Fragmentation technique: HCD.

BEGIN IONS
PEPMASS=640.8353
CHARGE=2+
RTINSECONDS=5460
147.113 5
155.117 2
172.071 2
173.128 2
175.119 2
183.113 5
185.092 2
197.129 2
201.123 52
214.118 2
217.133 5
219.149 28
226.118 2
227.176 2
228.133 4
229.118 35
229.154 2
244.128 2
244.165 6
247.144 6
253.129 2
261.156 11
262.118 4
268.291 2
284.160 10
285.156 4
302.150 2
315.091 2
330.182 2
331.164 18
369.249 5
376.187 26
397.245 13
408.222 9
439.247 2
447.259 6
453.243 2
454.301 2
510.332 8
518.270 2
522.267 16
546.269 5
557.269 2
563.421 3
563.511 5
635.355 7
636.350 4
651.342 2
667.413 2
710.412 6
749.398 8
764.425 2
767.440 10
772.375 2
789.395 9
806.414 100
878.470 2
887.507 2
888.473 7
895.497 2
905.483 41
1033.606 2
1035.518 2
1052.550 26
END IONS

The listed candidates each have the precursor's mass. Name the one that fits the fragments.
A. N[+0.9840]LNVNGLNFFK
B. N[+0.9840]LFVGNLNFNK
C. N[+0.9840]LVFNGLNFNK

Candidate B, N[+0.9840]LFVGNLNFNK. Counting the matched b and y ions gives 3 for A, 12 for B and 8 for C.

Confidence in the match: confident
Ion assignments: y1 = 147.113 | y2 = 261.156 | y3 = 408.222 | y4 = 522.267 | y5 = 635.355 | y6 = 749.398 | y7 = 806.414 | y8 = 905.483 | y8++ = 453.243 | y9 = 1052.550 | b2 = 229.118 | b3 = 376.187 | y2-NH3 = 244.128 | y7-NH3 = 789.395 | y9-NH3 = 1035.518 | y9-NH3++ = 518.270 | a2 = 201.123 | GN internal = 172.071 | FV-CO internal = 219.149 | NL internal = 228.133 | FV internal = 247.144 | NF internal = 262.118 | GNL internal = 285.156